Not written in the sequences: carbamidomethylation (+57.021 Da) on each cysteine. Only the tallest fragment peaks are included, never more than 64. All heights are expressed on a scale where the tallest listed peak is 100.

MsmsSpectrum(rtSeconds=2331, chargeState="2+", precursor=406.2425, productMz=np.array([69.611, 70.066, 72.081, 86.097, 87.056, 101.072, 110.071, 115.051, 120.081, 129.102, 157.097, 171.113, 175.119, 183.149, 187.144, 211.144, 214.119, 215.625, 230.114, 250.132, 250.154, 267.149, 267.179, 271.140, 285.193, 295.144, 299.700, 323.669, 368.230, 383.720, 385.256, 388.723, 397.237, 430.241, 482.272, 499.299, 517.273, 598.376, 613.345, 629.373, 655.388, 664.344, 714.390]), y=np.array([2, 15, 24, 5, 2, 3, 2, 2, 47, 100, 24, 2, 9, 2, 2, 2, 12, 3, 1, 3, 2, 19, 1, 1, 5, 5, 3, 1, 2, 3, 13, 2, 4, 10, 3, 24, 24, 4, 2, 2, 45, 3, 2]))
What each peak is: y1 175.119 | y3 385.256 | y4 499.299 | y4 2+ 250.154 | y6 655.388 | b2 157.097 | b3 214.119 | y3-NH3 368.230 | y4-NH3 482.272 | a2 129.102 | parent-H2O 2+ 397.237 | int(PL-CO) 183.149 | int(PL) 211.144 | int(GVN) 271.140 | Imm-P 70.066 | Imm-V 72.081 | Imm-L/I 86.097 | Imm-N 87.056
Leading candidate: GVGVNPLR
Reliability: 0.95
Modifications: none | Precursor error: -0.9 ppm | Bonds covered: 5 of 7 | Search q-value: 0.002 | Order taken from the database: G1-V2, P6-L7

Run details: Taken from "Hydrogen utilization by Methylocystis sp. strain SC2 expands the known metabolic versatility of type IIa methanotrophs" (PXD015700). The biological material was derived from Methylocystis hydrogenophila. Conditions of this sample: strain: SC2; material: cells. For digestion, trypsin was used. The instrument was Q Exactive.